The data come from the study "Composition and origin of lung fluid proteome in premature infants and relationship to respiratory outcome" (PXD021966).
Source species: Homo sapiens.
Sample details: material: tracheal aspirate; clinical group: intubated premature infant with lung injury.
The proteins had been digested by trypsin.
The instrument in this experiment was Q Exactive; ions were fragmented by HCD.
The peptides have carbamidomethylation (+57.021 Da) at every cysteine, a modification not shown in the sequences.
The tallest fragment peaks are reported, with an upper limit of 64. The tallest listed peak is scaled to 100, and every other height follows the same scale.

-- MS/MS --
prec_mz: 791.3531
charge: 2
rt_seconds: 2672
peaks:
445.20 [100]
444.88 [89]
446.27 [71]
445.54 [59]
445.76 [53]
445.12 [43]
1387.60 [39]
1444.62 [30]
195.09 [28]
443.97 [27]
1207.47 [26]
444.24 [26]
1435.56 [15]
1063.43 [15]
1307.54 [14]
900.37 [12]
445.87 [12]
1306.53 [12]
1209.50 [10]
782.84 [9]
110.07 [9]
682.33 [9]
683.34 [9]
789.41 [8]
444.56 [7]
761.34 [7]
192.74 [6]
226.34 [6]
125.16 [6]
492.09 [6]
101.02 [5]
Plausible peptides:
1) HGPNLYCYSDVEK	0.99
Elemental formula: C69H100N18O23S
Calculated monoisotopic mass: 1580.6929 Da
Mass error: -0.8 ppm
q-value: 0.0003
Protein match: Hemopexin (HPX, P02790)
Protein's organism: Homo sapiens
Specificity: one end was not made by the enzyme
Ions assigned:
mz,ion
900.37,y7
1063.43,y8 +Y
1387.60,y11 +PNL
1444.62,y12 +G
195.09,b2 +HG
682.33,b6
1207.47,b10
1306.53,b11 +V
1435.56,b12 +E
782.84,precursor-NH3 2+
110.07,imm. H
1307.54,b11 iso1